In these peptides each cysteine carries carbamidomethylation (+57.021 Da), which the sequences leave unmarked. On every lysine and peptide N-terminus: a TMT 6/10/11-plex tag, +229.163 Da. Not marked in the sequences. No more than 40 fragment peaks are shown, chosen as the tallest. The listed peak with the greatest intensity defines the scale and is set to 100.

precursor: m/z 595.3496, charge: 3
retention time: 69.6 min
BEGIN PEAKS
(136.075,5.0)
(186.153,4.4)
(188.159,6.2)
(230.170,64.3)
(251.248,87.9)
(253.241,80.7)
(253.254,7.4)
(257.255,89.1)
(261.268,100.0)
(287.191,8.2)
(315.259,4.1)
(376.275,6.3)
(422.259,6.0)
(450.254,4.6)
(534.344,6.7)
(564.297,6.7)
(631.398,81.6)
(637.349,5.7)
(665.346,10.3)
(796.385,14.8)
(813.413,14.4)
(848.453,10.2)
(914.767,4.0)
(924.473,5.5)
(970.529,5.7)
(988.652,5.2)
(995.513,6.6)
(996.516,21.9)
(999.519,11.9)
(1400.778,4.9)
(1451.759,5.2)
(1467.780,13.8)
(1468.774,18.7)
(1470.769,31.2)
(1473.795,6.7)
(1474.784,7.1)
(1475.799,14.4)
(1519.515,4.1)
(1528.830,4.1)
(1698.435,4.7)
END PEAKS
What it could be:
  GYNTMKPGTK, probability 99%
Mods: only the fixed ones; Elemental formula: C71[13C]12H137N16[15N]3O21S; Calculated mass: 1783.0271 Da; Bond coverage: 8 of 9; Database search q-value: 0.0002; Protein: NAD(P)H oxidase (H2O2-forming) (MGAL_10B003361, A0A8B6EV54); Organism: Mytilus galloprovincialis; Precursor neutral mass: 1783.027 Da
Annotation:
376.275,y1
534.344,y3
631.398,y4
988.652,y5
287.191,b1
450.254,b2
564.297,b3
665.346,b4
796.385,b5
422.259,a2
637.349,a4
136.075,imm. Y
230.170,whole tag

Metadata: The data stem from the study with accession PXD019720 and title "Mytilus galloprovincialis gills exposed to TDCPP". Sample from Mytilus galloprovincialis. Recorded for this sample: run type: fraction series; material: gills; mixed conditions: control, solvent control (acetone) and TDCPP 10 µg/L at 7 and 28 days; extract: high pH reversed-phase peptide fraction; fraction: fraction 7. Digest: trypsin. The instrument was LTQ Orbitrap Elite.